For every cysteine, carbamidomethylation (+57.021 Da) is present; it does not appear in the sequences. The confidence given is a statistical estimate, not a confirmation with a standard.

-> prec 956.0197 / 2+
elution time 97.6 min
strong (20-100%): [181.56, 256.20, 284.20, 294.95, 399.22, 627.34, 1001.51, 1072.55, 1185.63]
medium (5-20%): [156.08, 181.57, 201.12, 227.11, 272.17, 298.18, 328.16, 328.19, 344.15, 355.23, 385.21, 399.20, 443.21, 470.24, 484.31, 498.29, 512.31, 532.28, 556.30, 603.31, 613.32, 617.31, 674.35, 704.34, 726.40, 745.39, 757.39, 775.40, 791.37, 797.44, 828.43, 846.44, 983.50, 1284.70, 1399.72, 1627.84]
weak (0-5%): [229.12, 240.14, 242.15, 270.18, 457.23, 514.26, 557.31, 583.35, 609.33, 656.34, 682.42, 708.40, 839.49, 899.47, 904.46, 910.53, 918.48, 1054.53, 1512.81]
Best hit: K(+42.01)IDIDVLAPLSSFAATAH
Certainty: 98%
Other contenders: n/a
Theoretical neutral mass: 1910.0149 Da
Intensity explained: 73%
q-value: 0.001
Organism: Saccharomyces cerevisiae
Peptide ends: one end was not made by the enzyme
Peaks accounted for:
y1: 156.08
y2: 227.11
y3: 328.16
y4: 399.20
y5: 470.24
y6: 617.31
y7: 704.34
y8: 791.37
y9: 904.46
y10: 1001.51
y11: 1072.55
y12: 1185.63
y13: 1284.70
y14: 1399.72
y16: 1627.84
b2: 284.20
b3: 399.22
b4: 512.31
b5: 627.34
b6: 726.40
b7: 839.49
b8: 910.53
y10-H2O: 983.50
y11-H2O: 1054.53
b5-H2O: 609.33
b6-H2O: 708.40
a2: 256.20
a4: 484.31
LS internal: 201.12
ID internal: 229.12
PLS internal: 298.18
IDV internal: 328.19
DID internal: 344.15
PLSS internal: 385.21
DIDV internal: 443.21
IDID internal: 457.23
PLSSF internal: 532.28
PLSSFA internal: 603.31

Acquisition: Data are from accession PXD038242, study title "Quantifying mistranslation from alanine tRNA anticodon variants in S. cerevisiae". Sample origin: Saccharomyces cerevisiae. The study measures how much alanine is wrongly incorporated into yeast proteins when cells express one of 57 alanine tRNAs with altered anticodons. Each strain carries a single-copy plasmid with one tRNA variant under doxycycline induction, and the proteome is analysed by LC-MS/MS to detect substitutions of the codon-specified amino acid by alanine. Conditions of this sample: material: cells; medium: medium lacking leucine and uracil. Proteolytic enzyme: trypsin. Tandem mass spectra were obtained on Orbitrap Eclipse by means of HCD fragmentation.